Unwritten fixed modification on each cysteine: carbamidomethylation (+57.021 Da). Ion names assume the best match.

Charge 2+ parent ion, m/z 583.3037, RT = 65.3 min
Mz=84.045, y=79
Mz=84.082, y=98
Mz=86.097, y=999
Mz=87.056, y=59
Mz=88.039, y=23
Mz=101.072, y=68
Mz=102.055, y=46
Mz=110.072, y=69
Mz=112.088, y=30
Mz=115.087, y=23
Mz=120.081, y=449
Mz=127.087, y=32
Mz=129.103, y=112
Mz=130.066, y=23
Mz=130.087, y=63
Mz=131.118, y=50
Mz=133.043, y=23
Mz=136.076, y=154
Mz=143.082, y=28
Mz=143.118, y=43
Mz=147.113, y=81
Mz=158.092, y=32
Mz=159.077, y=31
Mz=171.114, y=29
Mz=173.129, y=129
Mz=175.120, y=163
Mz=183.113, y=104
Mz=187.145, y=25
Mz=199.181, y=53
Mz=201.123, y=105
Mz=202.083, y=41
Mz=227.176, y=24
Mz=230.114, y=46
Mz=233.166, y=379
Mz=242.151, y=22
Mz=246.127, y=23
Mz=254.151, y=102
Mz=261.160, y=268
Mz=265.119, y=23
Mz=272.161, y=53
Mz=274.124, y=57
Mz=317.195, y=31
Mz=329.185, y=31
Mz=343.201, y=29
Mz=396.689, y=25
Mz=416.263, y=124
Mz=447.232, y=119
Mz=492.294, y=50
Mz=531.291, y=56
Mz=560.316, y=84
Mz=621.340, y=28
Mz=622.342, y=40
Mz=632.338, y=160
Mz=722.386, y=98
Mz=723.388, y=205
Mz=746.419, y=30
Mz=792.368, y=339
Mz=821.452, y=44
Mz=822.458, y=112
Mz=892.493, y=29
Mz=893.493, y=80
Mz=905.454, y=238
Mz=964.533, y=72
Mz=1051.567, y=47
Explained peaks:
y1	175.12
y3	317.20
y4	416.26
y5	531.29
y6	632.34
y7	792.37
y7(2+)	396.69
y8	905.45
b2	261.16
y1-NH3	158.09
a2	233.17
int AA-CO	115.09
int AA	143.08
int VA-CO	143.12
int VA	171.11
int LI-CO	199.18
int LI	227.18
int VAA	242.15
int IC-CO	246.13
int IC	274.12
L/I immonium	86.10
D immonium	88.04
R-NH3 immonium	112.09
F immonium	120.08
C(cam) immonium	133.04
Possible sequences:
1. FLICTDVAAR (0.99)
Chemical formula: C51H84N14O15S | Theoretical neutral mass: 1164.5961 Da | Precursor error: -2.8 ppm | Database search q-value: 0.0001 | Source protein: ATP-dependent RNA helicase DDX1 (DDX1, Q92499) | Species: Homo sapiens | Neutral mass: 1164.593 Da
Probably mixed in: LSAAVTEAFVR (2+), giving b2 201.12, b3 272.16, b4 343.20, y4 492.29, y5 621.34, y6 722.39, y7 821.45, y8 892.49

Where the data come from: The biological material was derived from Homo sapiens. Sample conditions: time: 7 h; method: label-free. Protease: trypsin. Peptides were fragmented with HCD.